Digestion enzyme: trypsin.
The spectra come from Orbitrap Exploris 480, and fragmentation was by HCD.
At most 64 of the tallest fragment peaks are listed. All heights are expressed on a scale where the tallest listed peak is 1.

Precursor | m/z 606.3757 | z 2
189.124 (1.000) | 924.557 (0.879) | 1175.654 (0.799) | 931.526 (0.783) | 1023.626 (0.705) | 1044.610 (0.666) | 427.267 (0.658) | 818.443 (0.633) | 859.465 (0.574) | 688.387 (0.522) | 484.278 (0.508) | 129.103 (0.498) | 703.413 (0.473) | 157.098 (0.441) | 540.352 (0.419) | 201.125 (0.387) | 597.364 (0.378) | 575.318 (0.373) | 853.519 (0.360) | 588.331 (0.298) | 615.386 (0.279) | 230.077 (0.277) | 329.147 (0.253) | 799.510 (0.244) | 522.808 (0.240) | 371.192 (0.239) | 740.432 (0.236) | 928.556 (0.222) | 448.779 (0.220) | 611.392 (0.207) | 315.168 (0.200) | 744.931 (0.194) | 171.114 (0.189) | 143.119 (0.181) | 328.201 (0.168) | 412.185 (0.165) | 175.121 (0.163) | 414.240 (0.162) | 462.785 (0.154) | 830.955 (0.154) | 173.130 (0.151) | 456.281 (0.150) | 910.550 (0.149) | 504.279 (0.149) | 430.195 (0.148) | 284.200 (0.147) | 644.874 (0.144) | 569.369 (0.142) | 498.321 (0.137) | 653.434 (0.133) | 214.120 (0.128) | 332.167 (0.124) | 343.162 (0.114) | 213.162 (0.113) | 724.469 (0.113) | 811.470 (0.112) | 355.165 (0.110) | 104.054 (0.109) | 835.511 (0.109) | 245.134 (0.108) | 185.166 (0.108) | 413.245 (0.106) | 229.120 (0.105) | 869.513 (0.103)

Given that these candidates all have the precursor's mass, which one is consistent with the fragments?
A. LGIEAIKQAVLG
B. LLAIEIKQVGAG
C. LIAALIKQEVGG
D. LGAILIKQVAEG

The answer is A, LGIEAIKQAVLG.

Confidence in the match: 99%
Identified fragments: y2 = 189.124; b9 = 924.557; b10 = 1023.626; b8²⁺ = 427.267; b5 = 484.278; b6 = 597.364; b8 = 853.519; y6 = 615.386; y8 = 799.510; internal-GIEA = 371.192; y9 = 928.556; b2 = 171.114; a2 = 143.119; internal-KQA = 328.201; b9²⁺ = 462.785; a5 = 456.281; y9-H2O = 910.550; b3 = 284.200; a6 = 569.369; b8-H2O = 835.511; b4 = 413.245
Probable co-eluting peptide: VGGDISIMLLDKASLER, charge 3, m/z 606.34; its peaks: b2 = 157.098; y1 = 175.121; b3 = 214.120; b4 = 329.147; y4 = 504.279; y5 = 575.318; y6 = 703.413; y7 = 818.443; y8 = 931.526; y9 = 1044.610; y10 = 1175.654